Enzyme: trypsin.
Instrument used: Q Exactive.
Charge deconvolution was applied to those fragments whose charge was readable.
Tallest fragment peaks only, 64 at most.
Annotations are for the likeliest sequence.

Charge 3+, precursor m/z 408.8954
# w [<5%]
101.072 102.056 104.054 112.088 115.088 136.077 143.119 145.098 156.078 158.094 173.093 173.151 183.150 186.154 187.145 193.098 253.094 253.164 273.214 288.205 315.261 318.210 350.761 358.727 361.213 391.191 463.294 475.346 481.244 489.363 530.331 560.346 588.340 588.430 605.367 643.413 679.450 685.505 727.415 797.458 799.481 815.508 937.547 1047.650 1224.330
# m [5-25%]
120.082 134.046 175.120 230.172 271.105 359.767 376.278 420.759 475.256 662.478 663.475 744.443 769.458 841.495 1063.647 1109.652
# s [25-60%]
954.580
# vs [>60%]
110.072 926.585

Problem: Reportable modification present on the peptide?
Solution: Yes. Mods: a TMT 6/10/11-plex tag on the N-terminus.

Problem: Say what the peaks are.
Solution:
mz,ion
134.046,y1 +D
271.105,y2 +H
481.244,y4 +PL
361.213,b1 +[+229.1629]-M
475.256,b2 +N
588.340,b3 +L
744.443,b4 +R
841.495,b5 +P
954.580,b6 +L
253.094,y2-H2O
727.415,b4-NH3
937.547,b6-NH3
560.346,a3
926.585,a6
104.054,M immonium
110.072,H immonium
112.088,R-NH3 immonium
230.172,cleaved tag

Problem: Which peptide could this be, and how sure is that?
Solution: [+229.1629]-MNLRPLHD
Assignment confidence: confident, 98%

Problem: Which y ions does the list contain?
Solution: y1, y2 and y4.